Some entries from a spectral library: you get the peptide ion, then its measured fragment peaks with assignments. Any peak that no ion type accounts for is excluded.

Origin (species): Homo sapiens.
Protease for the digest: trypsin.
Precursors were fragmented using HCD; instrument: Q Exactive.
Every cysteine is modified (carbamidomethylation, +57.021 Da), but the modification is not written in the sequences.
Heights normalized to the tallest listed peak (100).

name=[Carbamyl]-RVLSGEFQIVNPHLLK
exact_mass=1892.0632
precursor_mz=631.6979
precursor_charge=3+
# m/z  int %  annotation
187.072  5  int(GE)
200.114  4  b1
201.124  5  int(LS)
207.124  7  int(PH-CO)
212.103  2  int(NP)
214.118  4  int(VN)
214.155  3  int(QI-CO)
223.156  6  int(HL-CO)
235.120  23  int(PH)
242.152  4  int(QI)
251.151  12  int(HL)
260.197  6  y2
274.103  3  int(SGE)
276.134  6  int(FQ)
282.155  4  b2-NH3
343.190  3  b6 2+
348.204  9  int(PHL)
349.162  5  int(NPH)
364.235  5  int(HLL)
373.282  7  y3
395.237  4  b3-NH3
412.270  6  b3
448.233  6  int(VNPH)
462.247  4  int(NPHL)
499.302  8  b4
510.342  11  y4
556.322  9  b5
607.393  32  y5
668.345  9  b6-NH3
685.365  100  b6
721.437  9  y6
804.443  9  a7
820.505  24  y7
832.430  28  b7
932.498  14  a8
933.585  10  y8
943.476  8  b8-NH3
960.492  38  b8
1044.627  6  y9-NH3
1061.652  4  y9
1073.582  8  b9
Probability: 0.90